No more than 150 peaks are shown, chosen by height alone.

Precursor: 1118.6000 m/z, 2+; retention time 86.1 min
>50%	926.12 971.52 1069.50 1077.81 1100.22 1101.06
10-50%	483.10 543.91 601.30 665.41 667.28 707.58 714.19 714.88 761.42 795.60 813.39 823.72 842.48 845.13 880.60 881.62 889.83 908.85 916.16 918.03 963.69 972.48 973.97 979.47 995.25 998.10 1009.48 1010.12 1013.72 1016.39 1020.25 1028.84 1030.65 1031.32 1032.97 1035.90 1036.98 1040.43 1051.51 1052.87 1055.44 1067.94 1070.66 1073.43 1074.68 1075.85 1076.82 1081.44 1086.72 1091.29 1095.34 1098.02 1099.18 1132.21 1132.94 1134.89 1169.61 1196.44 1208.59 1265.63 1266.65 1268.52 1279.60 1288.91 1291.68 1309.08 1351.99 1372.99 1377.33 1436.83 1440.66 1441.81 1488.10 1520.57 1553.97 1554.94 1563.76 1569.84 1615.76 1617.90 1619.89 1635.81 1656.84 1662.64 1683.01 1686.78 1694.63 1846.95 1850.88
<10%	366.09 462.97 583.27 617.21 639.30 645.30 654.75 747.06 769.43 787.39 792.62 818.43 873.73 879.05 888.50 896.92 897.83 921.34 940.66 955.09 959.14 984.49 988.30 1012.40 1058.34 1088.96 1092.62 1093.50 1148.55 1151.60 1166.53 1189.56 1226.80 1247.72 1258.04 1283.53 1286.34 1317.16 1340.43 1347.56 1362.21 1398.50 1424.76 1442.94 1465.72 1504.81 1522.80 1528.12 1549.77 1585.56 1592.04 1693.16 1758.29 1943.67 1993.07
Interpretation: TGINPAEIGDVVVGTVLGPGSQR
Certainty: confident
Theoretical neutral mass: 2235.1859 Da; Error: -0.2 ppm; Matched intensity: 22%; Cleavages seen: 13 of 22; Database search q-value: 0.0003; Measured neutral mass: 2235.185 Da; Residues whose order the peaks leave open: T1-N4, G9-V11, G14-T15, P19-G20, S21-R23
What each peak is: [(601.30, "y6"), (714.19, "y7"), (813.39, "y8"), (971.52, "y10"), (1169.61, "y12"), (1440.66, "y15"), (1553.97, "y16"), (1683.01, "y17"), (1850.88, "y19"), (926.12, "y19²⁺"), (483.10, "b5"), (1166.53, "b12"), (1265.63, "b13"), (1522.80, "b16"), (1635.81, "b17"), (1693.16, "b18"), (1846.95, "b20"), (583.27, "y6-H2O"), (1151.60, "y12-H2O"), (665.41, "b7-H2O"), (1148.55, "b12-H2O"), (1247.72, "b13-H2O"), (1504.81, "b16-H2O"), (1617.90, "b17-H2O"), (940.66, "a10"), (972.48, "y10 M+1"), (1554.94, "y16 M+1")]

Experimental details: The enzyme used for digestion was trypsin. The fragmentation method was CID. Fragment tolerance: 0.5 m/z.